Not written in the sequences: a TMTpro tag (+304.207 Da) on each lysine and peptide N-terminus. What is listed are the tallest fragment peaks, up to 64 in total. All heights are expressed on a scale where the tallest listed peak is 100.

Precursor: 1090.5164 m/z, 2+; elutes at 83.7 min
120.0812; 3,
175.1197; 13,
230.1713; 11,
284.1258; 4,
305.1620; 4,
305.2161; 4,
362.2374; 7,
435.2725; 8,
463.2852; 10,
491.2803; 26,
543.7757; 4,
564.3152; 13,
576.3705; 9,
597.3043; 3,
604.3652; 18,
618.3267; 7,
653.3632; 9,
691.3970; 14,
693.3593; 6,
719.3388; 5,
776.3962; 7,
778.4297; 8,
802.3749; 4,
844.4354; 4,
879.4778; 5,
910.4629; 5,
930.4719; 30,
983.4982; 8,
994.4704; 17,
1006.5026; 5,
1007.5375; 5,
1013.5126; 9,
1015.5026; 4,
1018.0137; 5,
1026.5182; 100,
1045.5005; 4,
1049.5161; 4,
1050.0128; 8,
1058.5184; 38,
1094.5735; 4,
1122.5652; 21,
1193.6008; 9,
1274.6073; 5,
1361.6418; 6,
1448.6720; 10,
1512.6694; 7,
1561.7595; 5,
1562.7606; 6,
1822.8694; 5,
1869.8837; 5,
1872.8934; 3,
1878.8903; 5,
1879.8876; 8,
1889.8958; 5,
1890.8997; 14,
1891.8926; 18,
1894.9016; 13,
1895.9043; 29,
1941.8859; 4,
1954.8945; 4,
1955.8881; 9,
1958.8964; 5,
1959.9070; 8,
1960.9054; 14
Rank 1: GEISSTQDAM[Oxidation]M[Oxidation]EEIFR
Est. probability: 99%
Chemical formula: C84[13C]7H147N21[15N]2O34S2
Species: Mus musculus
Precursor neutral mass: 2179.018 Da
Labelled peaks: 175.1197 [y1 +R] | 435.2725 [y3 +IF] | 564.3152 [y4 +E] | 693.3593 [y5 +E] | 362.2374 [b1 +G] | 491.2803 [b2 +E] | 604.3652 [b3 +I] | 691.3970 [b4 +S] | 778.4297 [b5 +S] | 879.4778 [b6 +T] | 1007.5375 [b7 +Q] | 1122.5652 [b8 +D] | 1193.6008 [b9 +A] | 305.1620 [y2-17] | 776.3962 [y6-64] | 994.4704 [y8-64] | 1512.6694 [y13-64] | 463.2852 [a2] | 576.3705 [a3] | 1094.5735 [a8] | 1058.5184 [p-64^2] | 120.0812 [immonium F] | 305.2161 [intact tag]

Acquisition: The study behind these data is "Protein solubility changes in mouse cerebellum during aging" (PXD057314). Organism of origin: Mus musculus. Conditions of this sample: run type: fraction series; material: cerebellum; fraction: 30. The sample was digested using trypsin. MS2 spectra: HCD, acquired on Orbitrap Exploris 480.